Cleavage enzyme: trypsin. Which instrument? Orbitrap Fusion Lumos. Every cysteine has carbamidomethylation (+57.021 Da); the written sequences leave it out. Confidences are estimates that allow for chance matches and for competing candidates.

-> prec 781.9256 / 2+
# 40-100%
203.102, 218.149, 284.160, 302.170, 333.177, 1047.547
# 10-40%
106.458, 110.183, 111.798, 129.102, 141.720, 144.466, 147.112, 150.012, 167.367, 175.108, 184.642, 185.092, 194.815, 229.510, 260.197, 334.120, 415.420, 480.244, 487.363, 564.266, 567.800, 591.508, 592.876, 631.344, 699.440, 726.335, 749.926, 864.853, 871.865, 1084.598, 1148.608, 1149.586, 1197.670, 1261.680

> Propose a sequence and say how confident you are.
1. TTVLTSNM(+15.99)PDKVLK, probability 99%

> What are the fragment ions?
y1-18 129.10, y1 147.11, a2 175.11, b2-18 185.09, b2 203.10, y2 260.20, b3-18 284.16, b3 302.17, y4 487.36, y11(2+) 631.34, y6 699.44, precursor-64(2+) 749.93, y9 1047.55, y10-64 1084.60, y10 1148.61, y11 1261.68

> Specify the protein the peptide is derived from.
Alpha-2-macroglobulin domain-containing protein (PI172_0836, A0AAD1BH40), residues 719 to 732 (shared; other genes: 10).

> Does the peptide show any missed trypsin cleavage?
1, C-terminal to K11.

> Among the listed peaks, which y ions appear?
y1, y2, y4, y6, y9, y10 and y11.